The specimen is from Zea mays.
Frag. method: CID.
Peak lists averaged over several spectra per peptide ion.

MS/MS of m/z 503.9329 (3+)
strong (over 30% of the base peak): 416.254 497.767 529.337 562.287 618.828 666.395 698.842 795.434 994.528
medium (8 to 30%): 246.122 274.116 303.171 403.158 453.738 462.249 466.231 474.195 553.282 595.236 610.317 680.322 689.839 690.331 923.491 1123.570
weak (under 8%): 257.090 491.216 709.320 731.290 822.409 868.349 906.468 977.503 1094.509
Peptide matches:
1) LC(+57.02)LEAQEHILAGR (confidence 0.99)
Modifications: carbamidomethylation on C2; Molecular formula: C64H108N20O20S; Monoisotopic mass: 1508.7769 Da; Cleavages seen: 10 of 12; Residues whose order the peaks leave open: A11-R13
Peaks accounted for:
246.122  a2
274.116  b2
303.171  y3
403.158  internal-C(+57.02)LE
416.254  y4
453.738  y8-NH3^2
462.249  y8^2
466.231  y12^3
474.195  internal-C(+57.02)LEA
491.216  b8^2
497.767  y9^2
529.337  y5
553.282  y10-H2O^2
562.287  y10^2
610.317  y11-NH3^2
618.828  y11^2
666.395  y6
689.839  y12-H2O^2
690.331  y12-NH3^2
698.842  y12^2
795.434  y7
906.468  y8-NH3
923.491  y8
977.503  y9-NH3
994.528  y9
1094.509  b9
1123.570  y10